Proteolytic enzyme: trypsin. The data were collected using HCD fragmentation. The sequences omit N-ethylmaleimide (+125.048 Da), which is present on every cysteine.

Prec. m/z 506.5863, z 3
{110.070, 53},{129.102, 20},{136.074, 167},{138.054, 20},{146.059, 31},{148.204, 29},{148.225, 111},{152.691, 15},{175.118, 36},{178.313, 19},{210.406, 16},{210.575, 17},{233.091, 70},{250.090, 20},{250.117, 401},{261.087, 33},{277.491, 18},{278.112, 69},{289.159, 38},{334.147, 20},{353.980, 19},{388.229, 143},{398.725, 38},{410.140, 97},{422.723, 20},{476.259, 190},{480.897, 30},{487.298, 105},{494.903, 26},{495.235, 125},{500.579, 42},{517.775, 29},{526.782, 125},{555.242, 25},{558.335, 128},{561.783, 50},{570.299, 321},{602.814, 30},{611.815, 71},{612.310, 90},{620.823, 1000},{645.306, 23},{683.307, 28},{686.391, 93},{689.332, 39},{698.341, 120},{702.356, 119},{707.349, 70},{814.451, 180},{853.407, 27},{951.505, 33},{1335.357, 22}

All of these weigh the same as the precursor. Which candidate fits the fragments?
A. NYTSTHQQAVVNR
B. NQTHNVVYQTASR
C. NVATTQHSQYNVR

The peptide is NYTSTHQQAVVNR (A).

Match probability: 99%
Marked peaks: 110.070 = imm. H, 136.074 = imm. Y, 175.118 = y1, 250.117 = a2, 261.087 = b2-NH3, 278.112 = b2, 289.159 = y2, 388.229 = y3, 476.259 = y8²⁺, 487.298 = y4, 500.579 = precursor-H2O³⁺, 517.775 = y9-H2O²⁺, 526.782 = y9²⁺, 558.335 = y5, 561.783 = y10-NH3²⁺, 570.299 = y10²⁺, 611.815 = y11-H2O²⁺, 612.310 = y11-NH3²⁺, 620.823 = y11²⁺, 686.391 = y6, 702.356 = y12²⁺, 814.451 = y7, 951.505 = y8